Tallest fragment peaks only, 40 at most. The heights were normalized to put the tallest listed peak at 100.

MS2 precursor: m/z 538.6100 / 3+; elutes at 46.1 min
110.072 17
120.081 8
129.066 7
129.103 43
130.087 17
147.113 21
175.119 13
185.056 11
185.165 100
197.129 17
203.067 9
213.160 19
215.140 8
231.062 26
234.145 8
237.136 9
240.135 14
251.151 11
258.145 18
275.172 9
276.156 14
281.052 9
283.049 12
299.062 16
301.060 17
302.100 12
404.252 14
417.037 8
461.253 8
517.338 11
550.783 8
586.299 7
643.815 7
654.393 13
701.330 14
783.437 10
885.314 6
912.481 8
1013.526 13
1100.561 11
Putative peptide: LVDDASTEEHLKEK
Probability correct: 0.90
Next best: none
Elemental formula: C68H112N18O27
Monoisotopic mass: 1612.7944 Da
Bond coverage: 12 of 13
From protein: Polypeptide N-acetylgalactosaminyltransferase 6 (GALNT6, Q8NCL4)
Position in protein: 214-227
Precursor neutral mass: 1612.808 Da
Stretches of unproven order: L1-V2
What each peak is: 185.165 (a2); 129.103 (y1-18); 231.062 (internal DD); 147.113 (y1); 213.160 (b2); 258.145 (y2-18); 110.072 (imm(H)); 130.087 (y1-17); 276.156 (y2); 404.252 (y3); 701.330 (y12^2); 1013.526 (y8); 654.393 (y5); 302.100 (internal DDA); 1100.561 (y9); 517.338 (y4); 251.151 (internal HL); 783.437 (y6); 203.067 (internal DD-28); 912.481 (y7); 550.783 (y9^2); 586.299 (y10^2); 643.815 (y11^2)

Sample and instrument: The sample material stems from Homo sapiens. Ion dissociation was performed by HCD.